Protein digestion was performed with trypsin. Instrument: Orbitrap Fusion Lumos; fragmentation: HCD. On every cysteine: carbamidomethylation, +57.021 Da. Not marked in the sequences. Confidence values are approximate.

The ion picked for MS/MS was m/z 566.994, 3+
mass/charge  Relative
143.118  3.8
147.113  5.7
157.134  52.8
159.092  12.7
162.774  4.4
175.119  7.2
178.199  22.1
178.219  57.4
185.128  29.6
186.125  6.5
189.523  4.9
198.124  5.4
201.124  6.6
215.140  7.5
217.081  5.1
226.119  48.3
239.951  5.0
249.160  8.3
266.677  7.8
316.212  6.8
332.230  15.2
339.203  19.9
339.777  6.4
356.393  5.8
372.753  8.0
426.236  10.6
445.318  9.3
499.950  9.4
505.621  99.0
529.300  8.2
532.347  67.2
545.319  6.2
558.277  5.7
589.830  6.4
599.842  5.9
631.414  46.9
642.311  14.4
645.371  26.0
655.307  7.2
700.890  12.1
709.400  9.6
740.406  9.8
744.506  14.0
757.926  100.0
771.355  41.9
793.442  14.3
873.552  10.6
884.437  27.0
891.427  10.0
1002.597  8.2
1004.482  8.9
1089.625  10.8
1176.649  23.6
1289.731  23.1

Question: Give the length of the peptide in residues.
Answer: The peptide has 16 residues.

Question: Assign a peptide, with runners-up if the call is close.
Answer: IAPQLSSEELVSLGKK
P(correct): 99%

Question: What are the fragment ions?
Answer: 147.113: y1; 332.230: y3; 445.318: y4; 532.347: y5; 266.677: y5²⁺; 631.414: y6; 316.212: y6²⁺; 744.506: y7; 372.753: y7²⁺; 873.552: y8; 1002.597: y9; 1089.625: y10; 545.319: y10²⁺; 1176.649: y11; 1289.731: y12; 645.371: y12²⁺; 709.400: y13²⁺; 757.926: y14²⁺; 505.621: y14³⁺; 793.442: y15²⁺; 529.300: y15³⁺; 185.128: b2; 700.890: y13-NH3²⁺; 157.134: a2; 186.125: internal GK; 198.124: internal PQ-CO; 201.124: internal LS; 217.081: internal SE; 226.119: internal PQ; 339.203: internal PQL; 426.236: internal PQLS; 642.311: internal PQLSSE